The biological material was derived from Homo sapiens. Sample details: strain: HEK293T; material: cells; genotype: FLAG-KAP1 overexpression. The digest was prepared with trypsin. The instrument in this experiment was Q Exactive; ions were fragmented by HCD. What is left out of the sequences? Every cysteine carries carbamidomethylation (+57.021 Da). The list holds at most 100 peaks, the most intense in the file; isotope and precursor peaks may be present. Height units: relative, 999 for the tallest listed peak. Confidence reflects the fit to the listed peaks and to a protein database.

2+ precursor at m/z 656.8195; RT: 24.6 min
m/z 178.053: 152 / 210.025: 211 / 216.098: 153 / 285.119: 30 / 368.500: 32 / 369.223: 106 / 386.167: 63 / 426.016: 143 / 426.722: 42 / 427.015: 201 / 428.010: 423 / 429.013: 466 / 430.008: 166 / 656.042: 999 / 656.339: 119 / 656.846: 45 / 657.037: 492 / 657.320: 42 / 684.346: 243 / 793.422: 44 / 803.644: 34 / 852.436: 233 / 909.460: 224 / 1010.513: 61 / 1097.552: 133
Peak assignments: 369.22 y3 +PPR; 684.35 y6 +PM(+15.99)A; 852.44 y8 +PA; 426.72 y8 2+; 909.46 y9 +G; 1010.51 y10 +T; 216.10 b2 +TN; 285.12 b3-H2O; 386.17 b4-H2O
Best hit: TNSTGPAPM(+15.99)APPR
How sure: 90%
Also possible: TNSTGPAP(+15.99)MAPPR - 5%
Too few site-determining ions to place the modification firmly.
PTMs: oxidation on M9
Molecular formula: C54H89N17O19S
Theoretical neutral mass: 1311.6241 Da
Explained intensity: 24%
Backbone bonds with an ion: 6 of 12
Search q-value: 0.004
Neutral mass: 1311.624 Da
Order not shown by the fragments: T1-N2, P6-A7, P8-A10, P11-R13